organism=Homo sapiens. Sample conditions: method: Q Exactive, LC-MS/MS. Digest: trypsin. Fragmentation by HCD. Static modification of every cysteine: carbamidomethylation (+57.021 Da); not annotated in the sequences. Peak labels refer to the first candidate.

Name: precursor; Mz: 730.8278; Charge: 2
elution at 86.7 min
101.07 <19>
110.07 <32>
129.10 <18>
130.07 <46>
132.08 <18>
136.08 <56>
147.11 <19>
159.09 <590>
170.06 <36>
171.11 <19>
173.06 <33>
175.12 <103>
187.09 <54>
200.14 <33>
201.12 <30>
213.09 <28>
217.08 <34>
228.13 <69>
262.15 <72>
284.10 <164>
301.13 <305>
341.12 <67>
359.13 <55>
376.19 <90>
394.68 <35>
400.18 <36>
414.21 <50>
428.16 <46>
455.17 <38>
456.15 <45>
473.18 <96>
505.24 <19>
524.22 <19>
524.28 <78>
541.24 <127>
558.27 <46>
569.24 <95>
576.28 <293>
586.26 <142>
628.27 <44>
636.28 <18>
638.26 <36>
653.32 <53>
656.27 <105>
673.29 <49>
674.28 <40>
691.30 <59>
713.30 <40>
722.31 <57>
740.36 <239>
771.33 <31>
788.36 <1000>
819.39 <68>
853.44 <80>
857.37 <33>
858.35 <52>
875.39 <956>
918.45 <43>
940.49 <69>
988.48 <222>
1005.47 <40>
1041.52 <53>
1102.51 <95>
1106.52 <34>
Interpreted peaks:
159.09 immonium W
173.06 b2+
175.12 y1+
200.14 int NL-CO
201.12 int LS
213.09 int PD
228.13 int NL
262.15 y2+
301.13 int WN
341.12 b3-H2O+
359.13 b3+
376.19 y3+
394.68 y7++
414.21 int WNL
455.17 b4-H2O+
456.15 b4-NH3+
473.18 b4+
505.24 y4+
558.27 y5-H2O+
569.24 b5-NH3+
576.28 y5+
586.26 b5+
636.28 y11-NH3++
656.27 b6-NH3+
673.29 b6+
674.28 y6-NH3+
691.30 y6+
722.31 parent-NH3++
771.33 y7-NH3+
788.36 y7+
857.37 y8-H2O+
858.35 y8-NH3+
875.39 y8+
988.48 y9+
1102.51 y10+
Best candidate: GDWNLSPDAENSR
How sure: confident, 99%
PTMs: none
Chemical formula: C60H89N19O24
Theoretical neutral mass: 1459.6328 Da
Error: +5.7 ppm
Intensity explained: 76%
Bond coverage: 11 of 12
Protein: D-aspartate oxidase (DDO, Q99489)
Location: 240-252
Precursor neutral mass: 1459.641 Da
Stretches of unproven order: G1-D2